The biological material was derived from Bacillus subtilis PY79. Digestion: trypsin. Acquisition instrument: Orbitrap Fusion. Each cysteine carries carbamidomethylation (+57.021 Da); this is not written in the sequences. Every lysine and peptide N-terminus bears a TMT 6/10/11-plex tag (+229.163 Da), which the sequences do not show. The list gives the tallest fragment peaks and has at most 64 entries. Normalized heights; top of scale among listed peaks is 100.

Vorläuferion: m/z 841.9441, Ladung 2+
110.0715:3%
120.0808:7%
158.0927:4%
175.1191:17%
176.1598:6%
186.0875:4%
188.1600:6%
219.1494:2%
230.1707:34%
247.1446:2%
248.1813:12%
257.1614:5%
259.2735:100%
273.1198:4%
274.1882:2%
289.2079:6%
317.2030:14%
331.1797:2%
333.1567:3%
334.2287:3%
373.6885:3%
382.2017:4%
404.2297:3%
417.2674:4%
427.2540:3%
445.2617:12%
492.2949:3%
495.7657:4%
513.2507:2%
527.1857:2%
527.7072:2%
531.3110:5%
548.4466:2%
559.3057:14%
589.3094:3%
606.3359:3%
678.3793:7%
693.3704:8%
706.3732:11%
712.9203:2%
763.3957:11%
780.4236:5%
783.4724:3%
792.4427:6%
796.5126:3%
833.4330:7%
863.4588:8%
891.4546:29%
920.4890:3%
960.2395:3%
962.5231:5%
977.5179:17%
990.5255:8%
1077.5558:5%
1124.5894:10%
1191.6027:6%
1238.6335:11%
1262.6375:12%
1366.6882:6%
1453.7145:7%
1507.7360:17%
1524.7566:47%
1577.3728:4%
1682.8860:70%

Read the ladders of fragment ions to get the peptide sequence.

Taking the precursor at m/z 841.9441 with its charge of 2+, we get a neutral mass of 1681.874 Da.

y ladder (C-terminus first), start = water + proton (19.018):
y1 175.1191: +156.1013 = R
y2 274.1882: +99.0691 = V
y4 492.2949: +218.1067 = possibly A + F (order not shown)
y5 606.3359: +114.0410 = N
y6 693.3704: +87.0345 = S
y7 792.4427: +99.0723 = V
y8 920.4890: +128.0463 = Q
y9 977.5179: +57.0289 = G
y10 1124.5894: +147.0715 = F
y11 1238.6335: +114.0441 = N
y12 1366.6882: +128.0547 = Q
Going from the last y ion to the whole peptide (MH+): 316.19 = S with the terminal +229.16

b fragments, read from the N-terminus, starting with one proton (1.007):
b1 317.2030: +316.1957 = S with the terminal +229.16
b2 445.2617: +128.0587 = Q
b3 559.3057: +114.0440 = N
b4 706.3732: +147.0675 = F
b5 763.3957: +57.0225 = G
b6 891.4546: +128.0589 = Q
b7 990.5255: +99.0709 = V
b8 1077.5558: +87.0303 = S
b9 1191.6027: +114.0469 = N
b10 1262.6375: +71.0348 = A
Beyond the last b ion, up to the whole peptide (MH+, less water): 402.23 = residues not identified by this step

The complement of y 274.1882 lies 147.06 from b 1262.6375: F

Match: SQNFGQVSNAFVR, calculated mass 1681.874 Da.

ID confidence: 99%
Annotation: immonium F 120.0808, y1-NH3 158.0927, y1 175.1191, int. GQ 186.0875, int. FV-CO 219.1494, cleaved tag 230.1707, int. FV 247.1446, y2-NH3 257.1614, int. SNA 273.1198, y2 274.1882, a1 289.2079, b1 317.2030, int. FGQ 333.1567, y3-NH3 404.2297, a2 417.2674, b2-H2O 427.2540, b2 445.2617, y4 492.2949, a3 531.3110, b3 559.3057, y5-NH3 589.3094, y5 606.3359, a4 678.3793, y6 693.3704, b4 706.3732, b5 763.3957, y7 792.4427, p-NH3^2 833.4330, a6 863.4588, b6 891.4546, y8 920.4890, a7 962.5231, y9 977.5179, b7 990.5255, b8 1077.5558, y10 1124.5894, b9 1191.6027, y11 1238.6335, b10 1262.6375, y12 1366.6882, p 1682.8860